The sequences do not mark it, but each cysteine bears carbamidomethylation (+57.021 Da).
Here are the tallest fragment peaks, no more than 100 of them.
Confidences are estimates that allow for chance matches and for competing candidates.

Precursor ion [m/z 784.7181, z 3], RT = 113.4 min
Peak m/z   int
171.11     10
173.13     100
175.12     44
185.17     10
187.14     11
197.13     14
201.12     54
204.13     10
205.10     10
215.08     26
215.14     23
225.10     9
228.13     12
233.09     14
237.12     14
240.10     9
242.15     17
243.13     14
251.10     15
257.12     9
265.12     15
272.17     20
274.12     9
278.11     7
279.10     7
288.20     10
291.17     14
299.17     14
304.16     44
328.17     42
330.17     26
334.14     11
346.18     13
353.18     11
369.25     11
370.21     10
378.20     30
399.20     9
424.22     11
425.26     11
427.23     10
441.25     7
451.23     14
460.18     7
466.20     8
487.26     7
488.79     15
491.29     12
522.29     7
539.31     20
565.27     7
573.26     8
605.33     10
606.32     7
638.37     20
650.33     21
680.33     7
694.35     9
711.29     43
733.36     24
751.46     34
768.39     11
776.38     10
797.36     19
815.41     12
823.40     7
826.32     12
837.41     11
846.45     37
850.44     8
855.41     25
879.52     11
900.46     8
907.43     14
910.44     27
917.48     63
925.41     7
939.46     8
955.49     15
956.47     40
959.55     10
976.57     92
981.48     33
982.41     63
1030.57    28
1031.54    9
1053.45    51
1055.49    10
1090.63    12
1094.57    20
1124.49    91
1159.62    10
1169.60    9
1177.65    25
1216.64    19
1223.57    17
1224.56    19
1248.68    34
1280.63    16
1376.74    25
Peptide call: SLELAEQHFQNVTSYNLSSGK
Confidence in the match: 99%
Competing matches: none close
Formula: C102H158N28O36
Precursor mass error: -2.9 ppm
Matched intensity: 19%
Cleavages seen: 11 of 20
From protein: Farnesyl pyrophosphate synthase (G4VEL6)
Position in protein: 35-55
Observed mass: 2351.132 Da
Order taken from the database: S1-L2, L4-Q10, N11-V12, G20-K21
Peak annotations: a2 at 173.13, b2 at 201.12, y9 at 956.47, y4 at 378.20, b3 at 330.17, y8 at 855.41, y12-NH3 at 1280.63, y3 at 291.17, y5 at 491.29, y7 at 768.39, y8-H2O at 837.41, y6 at 605.33, y2 at 204.13, y11 at 1169.60

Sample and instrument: Material from Schistosoma mansoni was analysed. Conditions of this sample: material: male head; time: adult, 45 days after mouse infection; sex: male. Protein digestion was performed with trypsin.